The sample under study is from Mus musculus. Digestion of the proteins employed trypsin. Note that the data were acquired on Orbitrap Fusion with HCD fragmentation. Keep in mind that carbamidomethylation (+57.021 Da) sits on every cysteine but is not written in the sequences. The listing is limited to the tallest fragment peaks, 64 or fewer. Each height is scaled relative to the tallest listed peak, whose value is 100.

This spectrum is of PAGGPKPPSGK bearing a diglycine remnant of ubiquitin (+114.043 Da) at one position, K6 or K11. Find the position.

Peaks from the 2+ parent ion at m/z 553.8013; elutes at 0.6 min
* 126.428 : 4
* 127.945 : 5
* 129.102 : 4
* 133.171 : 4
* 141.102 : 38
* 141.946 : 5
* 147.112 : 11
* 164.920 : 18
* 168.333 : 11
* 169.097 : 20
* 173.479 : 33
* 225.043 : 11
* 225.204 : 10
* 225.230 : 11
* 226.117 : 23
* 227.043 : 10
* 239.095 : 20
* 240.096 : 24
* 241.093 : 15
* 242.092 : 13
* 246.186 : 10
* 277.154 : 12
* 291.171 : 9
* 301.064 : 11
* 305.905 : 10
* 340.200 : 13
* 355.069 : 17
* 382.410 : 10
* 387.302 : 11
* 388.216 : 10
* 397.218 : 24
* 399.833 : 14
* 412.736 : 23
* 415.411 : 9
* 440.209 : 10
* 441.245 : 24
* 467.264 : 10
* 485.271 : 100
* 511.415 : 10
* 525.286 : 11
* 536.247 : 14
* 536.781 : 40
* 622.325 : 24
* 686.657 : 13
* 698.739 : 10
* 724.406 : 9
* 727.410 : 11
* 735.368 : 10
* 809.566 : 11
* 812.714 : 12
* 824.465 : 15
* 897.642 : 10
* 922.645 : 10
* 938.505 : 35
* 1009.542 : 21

The residue carrying it is K6: PAGGPK[GG]PPSGK. A fit to y1 at 147.112, y5 at 485.271 and b6 at 622.325 is obtained with K6 and not with K11.

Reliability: 99%
Ion assignments: 129.10 y1-H2O; 141.10 a2; 147.11 y1; 169.10 b2; 226.12 b3; 291.17 y3; 340.20 int. PK[GG]; 388.22 y4; 397.22 int. GPK[GG]; 412.74 y7^2; 441.25 y8^2; 467.26 y5-H2O; 485.27 y5; 622.33 b6; 727.41 y6; 824.47 y7; 938.51 y9; 1009.54 y10